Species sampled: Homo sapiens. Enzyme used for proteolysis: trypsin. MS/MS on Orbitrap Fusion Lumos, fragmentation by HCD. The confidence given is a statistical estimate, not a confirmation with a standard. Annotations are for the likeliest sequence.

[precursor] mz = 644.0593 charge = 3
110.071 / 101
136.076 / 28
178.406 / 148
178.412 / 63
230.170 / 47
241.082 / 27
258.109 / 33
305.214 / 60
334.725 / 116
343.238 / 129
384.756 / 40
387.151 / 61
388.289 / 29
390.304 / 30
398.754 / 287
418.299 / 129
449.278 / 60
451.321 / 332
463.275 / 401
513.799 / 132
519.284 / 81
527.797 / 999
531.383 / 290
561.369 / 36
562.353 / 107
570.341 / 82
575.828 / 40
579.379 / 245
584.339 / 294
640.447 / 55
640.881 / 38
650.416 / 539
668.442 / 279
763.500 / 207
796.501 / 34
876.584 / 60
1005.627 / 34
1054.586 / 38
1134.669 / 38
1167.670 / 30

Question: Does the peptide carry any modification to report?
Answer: Yes. What should be reported: a TMTpro tag on the N-terminus and a TMTpro tag on K11.

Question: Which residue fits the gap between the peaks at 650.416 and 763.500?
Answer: Gap 113.084: leucine or isoleucine (L/I), residue mass 113.084.

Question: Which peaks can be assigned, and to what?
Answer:
m/z 110.07: H immonium
m/z 258.11: internal QE
m/z 305.21: intact tag
m/z 334.73: b3++
m/z 387.15: internal QEE
m/z 390.30: a1
m/z 398.75: b4++
m/z 418.30: b1
m/z 451.32: y1
m/z 463.28: b5++
m/z 519.28: b6-NH3++
m/z 527.80: b6++
m/z 531.38: b2
m/z 561.37: y2-H2O
m/z 562.35: y2-NH3
m/z 575.83: b7-NH3++
m/z 579.38: y2
m/z 584.34: b7++
m/z 640.45: a3
m/z 640.88: b8++
m/z 650.42: y3
m/z 668.44: b3
m/z 763.50: y4
m/z 796.50: b4
m/z 876.58: y5
m/z 1005.63: y6
m/z 1054.59: b6
m/z 1134.67: y7
m/z 1167.67: b7

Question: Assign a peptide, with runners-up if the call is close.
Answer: {"(tmtpro)-ILHQEELIAQK(tmtpro)": "99%"}

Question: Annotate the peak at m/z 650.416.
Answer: m/z: 650.416 | Ion: y3 | Description: the last 3 residues (AQK), charge 1+

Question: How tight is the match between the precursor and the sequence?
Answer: The theoretical m/z is 644.0588, which gives an error of +0.8 ppm.